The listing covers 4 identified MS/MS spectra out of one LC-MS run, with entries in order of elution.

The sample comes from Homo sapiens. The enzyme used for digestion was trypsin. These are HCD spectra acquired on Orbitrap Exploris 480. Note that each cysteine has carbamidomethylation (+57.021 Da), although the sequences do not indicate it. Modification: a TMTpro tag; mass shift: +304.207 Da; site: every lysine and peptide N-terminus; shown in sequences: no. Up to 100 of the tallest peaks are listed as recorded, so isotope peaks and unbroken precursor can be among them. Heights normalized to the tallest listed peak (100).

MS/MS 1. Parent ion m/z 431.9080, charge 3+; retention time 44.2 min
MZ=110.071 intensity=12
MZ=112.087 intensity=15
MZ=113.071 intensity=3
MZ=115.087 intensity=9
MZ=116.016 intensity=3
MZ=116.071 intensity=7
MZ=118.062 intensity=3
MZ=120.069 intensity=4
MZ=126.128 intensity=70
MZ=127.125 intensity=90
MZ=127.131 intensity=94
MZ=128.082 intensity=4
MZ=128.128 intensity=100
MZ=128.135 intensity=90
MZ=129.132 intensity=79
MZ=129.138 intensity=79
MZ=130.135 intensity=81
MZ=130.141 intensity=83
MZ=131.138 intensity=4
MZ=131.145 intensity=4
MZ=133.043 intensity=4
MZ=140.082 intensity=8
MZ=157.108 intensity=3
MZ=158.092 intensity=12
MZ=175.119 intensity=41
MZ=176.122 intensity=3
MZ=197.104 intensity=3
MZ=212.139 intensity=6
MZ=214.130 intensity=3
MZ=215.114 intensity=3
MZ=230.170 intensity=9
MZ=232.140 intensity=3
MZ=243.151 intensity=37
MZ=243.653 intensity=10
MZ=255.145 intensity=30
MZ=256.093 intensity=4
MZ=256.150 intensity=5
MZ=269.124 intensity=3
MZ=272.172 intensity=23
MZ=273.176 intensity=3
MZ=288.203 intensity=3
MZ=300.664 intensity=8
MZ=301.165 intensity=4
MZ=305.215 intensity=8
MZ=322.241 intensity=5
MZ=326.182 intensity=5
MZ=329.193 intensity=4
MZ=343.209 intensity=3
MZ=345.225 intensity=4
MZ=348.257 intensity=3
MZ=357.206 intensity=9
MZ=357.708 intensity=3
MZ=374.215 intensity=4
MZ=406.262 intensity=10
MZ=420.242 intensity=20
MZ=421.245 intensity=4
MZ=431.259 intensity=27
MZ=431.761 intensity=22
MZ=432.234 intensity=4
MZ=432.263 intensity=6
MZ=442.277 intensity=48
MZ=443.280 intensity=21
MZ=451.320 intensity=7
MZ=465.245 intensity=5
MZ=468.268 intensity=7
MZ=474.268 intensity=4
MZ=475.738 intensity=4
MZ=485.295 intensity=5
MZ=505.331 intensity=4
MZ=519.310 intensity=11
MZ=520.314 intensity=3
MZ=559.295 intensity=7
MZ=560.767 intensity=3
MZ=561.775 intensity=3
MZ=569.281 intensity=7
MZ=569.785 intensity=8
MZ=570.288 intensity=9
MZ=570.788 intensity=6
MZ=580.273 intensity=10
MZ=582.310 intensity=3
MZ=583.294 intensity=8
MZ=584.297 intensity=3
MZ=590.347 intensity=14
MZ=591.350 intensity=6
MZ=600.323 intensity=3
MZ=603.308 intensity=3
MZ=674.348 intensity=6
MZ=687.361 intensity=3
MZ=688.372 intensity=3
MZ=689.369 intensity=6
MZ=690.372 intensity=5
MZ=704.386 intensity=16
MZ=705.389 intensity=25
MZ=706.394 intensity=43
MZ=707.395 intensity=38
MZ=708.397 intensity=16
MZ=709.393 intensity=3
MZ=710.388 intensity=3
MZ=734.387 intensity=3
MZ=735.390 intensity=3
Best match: TVTEGGAAQR, probable
PTMs: only the fixed ones
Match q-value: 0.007
Residues whose order the peaks leave open: T3-E4, G5-A7, A8-Q9
Identified fragments: 175.12 y1, 374.22 y3, 559.30 y6, 406.26 b1, 505.33 b2, 157.11 y1-H2O, 158.09 y1-NH3, 112.09 immonium R-NH3, 305.22 intact tag, 126.13 reporter, 127.13 reporter, 127.13 reporter, 128.13 reporter, 128.14 reporter, 129.13 reporter, 129.14 reporter, 130.14 reporter, 130.14 reporter, 131.14 reporter, 131.15 reporter, 176.12 y1 13C

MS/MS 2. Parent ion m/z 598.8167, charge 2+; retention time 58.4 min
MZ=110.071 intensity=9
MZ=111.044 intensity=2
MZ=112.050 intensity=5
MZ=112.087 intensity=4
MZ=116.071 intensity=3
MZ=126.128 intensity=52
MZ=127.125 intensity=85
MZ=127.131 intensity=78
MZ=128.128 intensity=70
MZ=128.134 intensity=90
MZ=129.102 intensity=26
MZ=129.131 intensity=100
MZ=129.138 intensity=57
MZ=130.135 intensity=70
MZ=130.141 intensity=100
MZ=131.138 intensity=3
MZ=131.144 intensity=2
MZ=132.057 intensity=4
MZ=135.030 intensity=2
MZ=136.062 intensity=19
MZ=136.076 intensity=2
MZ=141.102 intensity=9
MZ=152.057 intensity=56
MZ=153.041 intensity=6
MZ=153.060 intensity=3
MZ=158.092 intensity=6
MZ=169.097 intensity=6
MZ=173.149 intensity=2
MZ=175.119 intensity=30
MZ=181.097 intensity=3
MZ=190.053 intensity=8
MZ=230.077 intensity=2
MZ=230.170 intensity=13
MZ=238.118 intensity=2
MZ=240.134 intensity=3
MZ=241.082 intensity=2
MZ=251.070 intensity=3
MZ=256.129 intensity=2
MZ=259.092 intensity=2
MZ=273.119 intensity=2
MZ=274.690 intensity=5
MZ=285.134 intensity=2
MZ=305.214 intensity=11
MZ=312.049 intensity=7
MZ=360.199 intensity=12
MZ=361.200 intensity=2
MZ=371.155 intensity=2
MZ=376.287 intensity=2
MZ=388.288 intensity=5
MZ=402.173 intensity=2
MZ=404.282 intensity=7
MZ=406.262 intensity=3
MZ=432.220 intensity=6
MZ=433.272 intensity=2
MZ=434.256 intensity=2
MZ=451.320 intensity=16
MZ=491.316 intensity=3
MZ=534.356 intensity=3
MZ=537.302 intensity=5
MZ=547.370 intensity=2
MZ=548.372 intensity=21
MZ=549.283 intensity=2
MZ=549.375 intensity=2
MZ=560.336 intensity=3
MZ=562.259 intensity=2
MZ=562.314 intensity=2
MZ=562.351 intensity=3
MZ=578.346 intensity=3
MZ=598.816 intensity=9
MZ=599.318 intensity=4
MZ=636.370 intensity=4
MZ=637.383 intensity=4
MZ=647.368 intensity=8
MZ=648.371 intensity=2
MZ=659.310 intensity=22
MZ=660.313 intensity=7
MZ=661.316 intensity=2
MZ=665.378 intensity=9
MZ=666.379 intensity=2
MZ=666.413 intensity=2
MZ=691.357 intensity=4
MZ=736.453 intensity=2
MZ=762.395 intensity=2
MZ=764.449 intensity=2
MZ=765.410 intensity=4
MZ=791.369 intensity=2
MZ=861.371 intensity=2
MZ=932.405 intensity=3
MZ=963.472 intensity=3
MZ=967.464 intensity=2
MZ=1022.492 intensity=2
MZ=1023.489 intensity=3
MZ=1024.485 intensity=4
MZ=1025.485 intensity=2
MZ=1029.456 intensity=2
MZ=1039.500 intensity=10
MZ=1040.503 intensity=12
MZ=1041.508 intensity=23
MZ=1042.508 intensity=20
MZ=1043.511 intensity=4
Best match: TMVEAADR, probable
PTMs: only the fixed ones
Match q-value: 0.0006
Residues whose order the peaks leave open: A5-D7
Identified fragments: 175.12 y1, 432.22 y4, 791.37 y7, 406.26 b1, 537.30 b2, 636.37 b3, 765.41 b4, 158.09 y1-NH3, 273.12 y2-NH3, 598.82 prec 2+, 112.09 immonium R-NH3, 305.21 intact tag, 126.13 reporter, 127.13 reporter, 127.13 reporter, 128.13 reporter, 128.13 reporter, 129.13 reporter, 129.14 reporter, 130.14 reporter, 130.14 reporter, 131.14 reporter, 131.14 reporter, 599.32 prec 2+ 13C

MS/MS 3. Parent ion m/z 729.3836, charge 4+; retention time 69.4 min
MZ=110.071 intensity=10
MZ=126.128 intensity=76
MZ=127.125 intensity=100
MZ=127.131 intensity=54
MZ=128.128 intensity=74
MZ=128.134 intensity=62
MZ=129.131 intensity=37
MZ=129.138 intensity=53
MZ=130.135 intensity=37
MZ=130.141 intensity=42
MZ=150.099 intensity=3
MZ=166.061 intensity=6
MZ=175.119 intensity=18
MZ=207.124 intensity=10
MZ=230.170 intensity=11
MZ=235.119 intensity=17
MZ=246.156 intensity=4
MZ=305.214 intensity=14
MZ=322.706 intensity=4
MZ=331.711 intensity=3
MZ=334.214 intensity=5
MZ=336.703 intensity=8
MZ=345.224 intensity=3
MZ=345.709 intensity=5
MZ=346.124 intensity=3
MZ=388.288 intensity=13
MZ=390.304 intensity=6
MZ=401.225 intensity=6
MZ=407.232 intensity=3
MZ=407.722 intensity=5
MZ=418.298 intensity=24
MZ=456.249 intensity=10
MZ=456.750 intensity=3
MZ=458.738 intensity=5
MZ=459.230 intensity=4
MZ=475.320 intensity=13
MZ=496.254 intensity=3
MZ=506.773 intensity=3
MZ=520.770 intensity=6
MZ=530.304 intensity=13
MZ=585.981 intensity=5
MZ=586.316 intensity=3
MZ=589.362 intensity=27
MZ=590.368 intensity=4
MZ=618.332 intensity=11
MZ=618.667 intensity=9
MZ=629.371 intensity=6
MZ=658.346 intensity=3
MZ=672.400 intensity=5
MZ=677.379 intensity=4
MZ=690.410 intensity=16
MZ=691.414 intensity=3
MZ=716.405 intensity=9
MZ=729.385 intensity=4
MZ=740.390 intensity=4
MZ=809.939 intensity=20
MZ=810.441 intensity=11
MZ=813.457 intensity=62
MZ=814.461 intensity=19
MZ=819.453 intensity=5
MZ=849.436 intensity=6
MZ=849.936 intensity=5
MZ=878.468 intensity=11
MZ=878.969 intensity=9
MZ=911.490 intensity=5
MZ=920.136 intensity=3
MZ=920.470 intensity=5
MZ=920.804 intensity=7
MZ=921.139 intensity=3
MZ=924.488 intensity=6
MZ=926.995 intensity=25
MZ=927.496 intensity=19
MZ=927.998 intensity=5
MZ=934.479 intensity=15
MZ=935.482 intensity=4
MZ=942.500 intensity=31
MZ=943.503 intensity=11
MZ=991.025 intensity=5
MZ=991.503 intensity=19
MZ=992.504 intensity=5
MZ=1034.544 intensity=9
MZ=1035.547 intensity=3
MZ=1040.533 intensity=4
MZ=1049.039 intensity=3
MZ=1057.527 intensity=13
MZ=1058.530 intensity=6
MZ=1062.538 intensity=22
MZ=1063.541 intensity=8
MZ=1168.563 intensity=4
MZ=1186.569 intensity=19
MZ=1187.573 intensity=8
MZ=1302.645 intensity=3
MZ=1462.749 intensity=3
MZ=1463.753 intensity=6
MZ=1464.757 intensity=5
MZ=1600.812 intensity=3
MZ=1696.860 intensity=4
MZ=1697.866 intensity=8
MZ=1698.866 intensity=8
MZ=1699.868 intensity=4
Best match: IGNTEDGAPHKEDEPSVGQVAR, secure
PTMs: only the fixed ones
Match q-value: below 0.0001
Residues whose order the peaks leave open: G18-Q19
Identified fragments: 175.12 y1, 246.16 y2, 345.22 y3, 530.30 y5, 629.37 y6, 716.41 y7, 813.46 y8, 407.23 y8 2+, 942.50 y9, 1057.53 y10, 1186.57 y11, 809.94 y12 2+, 878.47 y13 2+, 585.98 y13 3+, 927.00 y14 2+, 618.33 y14 3+, 991.03 y16 2+, 418.30 b1, 475.32 b2, 589.36 b3, 690.41 b4, 819.45 b5, 934.48 b6, 991.50 b7, 1062.54 b8, 658.35 b13 3+, 924.49 y9-H2O, 1168.56 y11-H2O, 672.40 b4-H2O, 390.30 a1, 1034.54 a8, 729.39 prec 4+, 207.12 internal PH-CO, 235.12 internal PH, 346.12 internal TED, 677.38 internal KED, 911.49 internal PHKED, 1040.53 internal PHKEDE, 110.07 immonium H, 305.21 intact tag, 126.13 reporter, 127.13 reporter, 127.13 reporter, 128.13 reporter, 128.13 reporter, 129.13 reporter, 129.14 reporter, 130.14 reporter, 130.14 reporter, 586.32 y13 3+ 13C, 590.37 b3 13C, 618.67 y14 3+ 13C, 691.41 b4 13C, 810.44 y12 2+ 13C, 814.46 y8 13C, 878.97 y13 2+ 13C, 927.50 y14 2+ 13C, 928.00 y14 2+ 13C2, 935.48 b6 13C, 943.50 y9 13C, 992.50 b7 13C, 1035.55 a8 13C, 1058.53 y10 13C, 1063.54 b8 13C, 1187.57 y11 13C

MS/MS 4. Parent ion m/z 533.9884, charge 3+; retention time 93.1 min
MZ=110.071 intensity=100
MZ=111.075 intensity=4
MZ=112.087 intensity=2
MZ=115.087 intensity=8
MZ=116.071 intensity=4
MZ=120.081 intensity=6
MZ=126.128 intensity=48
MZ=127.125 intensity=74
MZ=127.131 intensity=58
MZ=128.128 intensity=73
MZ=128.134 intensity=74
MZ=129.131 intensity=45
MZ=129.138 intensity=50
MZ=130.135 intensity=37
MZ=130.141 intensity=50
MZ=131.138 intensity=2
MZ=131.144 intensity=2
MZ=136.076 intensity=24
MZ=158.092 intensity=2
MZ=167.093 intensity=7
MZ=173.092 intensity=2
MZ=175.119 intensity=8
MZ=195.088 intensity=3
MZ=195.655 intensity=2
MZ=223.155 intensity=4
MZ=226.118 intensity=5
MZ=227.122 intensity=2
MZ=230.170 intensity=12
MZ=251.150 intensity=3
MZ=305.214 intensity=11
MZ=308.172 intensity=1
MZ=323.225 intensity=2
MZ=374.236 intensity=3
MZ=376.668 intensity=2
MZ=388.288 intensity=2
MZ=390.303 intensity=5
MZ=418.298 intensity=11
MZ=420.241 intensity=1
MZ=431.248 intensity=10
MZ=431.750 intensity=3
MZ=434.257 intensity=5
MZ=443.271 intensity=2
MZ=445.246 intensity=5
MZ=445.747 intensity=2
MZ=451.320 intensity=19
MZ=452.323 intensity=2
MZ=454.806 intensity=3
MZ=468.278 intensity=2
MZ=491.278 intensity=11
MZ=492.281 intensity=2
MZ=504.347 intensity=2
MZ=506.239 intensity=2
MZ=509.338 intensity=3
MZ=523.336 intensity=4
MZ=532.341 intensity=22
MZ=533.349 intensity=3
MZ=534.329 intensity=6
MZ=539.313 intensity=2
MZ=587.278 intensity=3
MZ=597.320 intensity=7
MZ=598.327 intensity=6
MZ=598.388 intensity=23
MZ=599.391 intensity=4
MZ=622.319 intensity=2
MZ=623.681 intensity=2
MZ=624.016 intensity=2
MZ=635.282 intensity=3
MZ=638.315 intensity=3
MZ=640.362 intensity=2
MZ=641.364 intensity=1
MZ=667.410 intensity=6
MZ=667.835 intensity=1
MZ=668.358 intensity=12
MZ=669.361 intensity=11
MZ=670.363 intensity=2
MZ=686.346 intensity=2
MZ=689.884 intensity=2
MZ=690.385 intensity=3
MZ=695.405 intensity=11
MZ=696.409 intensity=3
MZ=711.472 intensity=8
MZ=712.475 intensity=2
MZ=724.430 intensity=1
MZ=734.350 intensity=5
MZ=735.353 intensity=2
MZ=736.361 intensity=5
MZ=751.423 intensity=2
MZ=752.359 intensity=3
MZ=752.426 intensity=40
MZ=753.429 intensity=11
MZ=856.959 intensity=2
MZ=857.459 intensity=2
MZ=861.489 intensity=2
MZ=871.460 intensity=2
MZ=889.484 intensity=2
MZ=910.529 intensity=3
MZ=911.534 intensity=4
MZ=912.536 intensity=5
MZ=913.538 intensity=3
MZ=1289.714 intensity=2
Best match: INYGHLFK, secure
PTMs: only the fixed ones
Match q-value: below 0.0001
Residues whose order the peaks leave open: none
Identified fragments: 451.32 y1, 598.39 y2, 711.47 y3, 418.30 b1, 532.34 b2, 695.41 b3, 752.43 b4, 889.48 b5, 445.25 b5 2+, 390.30 a1, 504.35 a2, 667.41 a3, 724.43 a4, 861.49 a5, 167.09 internal GH-CO, 195.09 internal GH, 223.16 internal HL-CO, 251.15 internal HL, 308.17 internal GHL, 110.07 immonium H, 120.08 immonium F, 136.08 immonium Y, 305.21 intact tag, 126.13 reporter, 127.13 reporter, 127.13 reporter, 128.13 reporter, 128.13 reporter, 129.13 reporter, 129.14 reporter, 130.14 reporter, 130.14 reporter, 131.14 reporter, 131.14 reporter, 111.08 immonium H 13C, 445.75 b5 2+ 13C, 452.32 y1 13C, 533.35 b2 13C, 599.39 y2 13C, 696.41 b3 13C, 712.48 y3 13C, 753.43 b4 13C